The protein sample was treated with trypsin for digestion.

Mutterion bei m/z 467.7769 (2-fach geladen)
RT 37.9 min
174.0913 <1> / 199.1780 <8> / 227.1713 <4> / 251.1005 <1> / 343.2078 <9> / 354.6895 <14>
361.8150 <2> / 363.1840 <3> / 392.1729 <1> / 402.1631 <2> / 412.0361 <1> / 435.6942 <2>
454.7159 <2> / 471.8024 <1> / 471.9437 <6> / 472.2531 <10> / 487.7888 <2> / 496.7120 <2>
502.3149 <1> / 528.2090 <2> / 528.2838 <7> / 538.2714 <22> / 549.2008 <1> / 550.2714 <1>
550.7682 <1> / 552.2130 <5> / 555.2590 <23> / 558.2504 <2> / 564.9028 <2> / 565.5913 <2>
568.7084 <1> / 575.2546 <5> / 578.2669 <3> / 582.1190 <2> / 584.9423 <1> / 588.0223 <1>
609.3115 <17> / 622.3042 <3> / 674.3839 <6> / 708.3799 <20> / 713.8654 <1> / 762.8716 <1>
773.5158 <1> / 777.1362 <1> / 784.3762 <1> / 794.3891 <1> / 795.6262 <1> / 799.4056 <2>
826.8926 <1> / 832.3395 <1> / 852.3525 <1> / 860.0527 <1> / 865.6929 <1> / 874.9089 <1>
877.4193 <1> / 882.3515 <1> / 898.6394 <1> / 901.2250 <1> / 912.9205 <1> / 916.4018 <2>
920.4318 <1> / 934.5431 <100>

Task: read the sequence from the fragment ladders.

Precursor (2+) at m/z 467.7769: neutral mass 933.539 Da.

y series, reading in from the C-terminus, initial value water plus a proton (19.018):
y ion 343.2078: +324.1900 = an unassigned stretch
y ion 472.2531: +129.0453 = E
y ion 609.3115: +137.0584 = H
y ion 708.3799: +99.0684 = V
Delta (MH+ - last y): 226.17 = a gap consistent with L/I + L/I

These steps get as far as [gap 226.17]VHE[gap 324.1900], leaving the gaps open.

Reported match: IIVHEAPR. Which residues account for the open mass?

II accounts for the 226.17 gap (calc. 226.168).
APR accounts for the 324.1900 gap (calc. 324.191).
The peptide's calculated mass is 933.540 Da.

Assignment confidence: 0.95
Peak identities: 934.5431 is prec, 708.3799 is y6, 609.3115 is y5, 354.6895 is y6++, 472.2531 is y4, 343.2078 is y3, 199.1780 is a2, 227.1713 is b2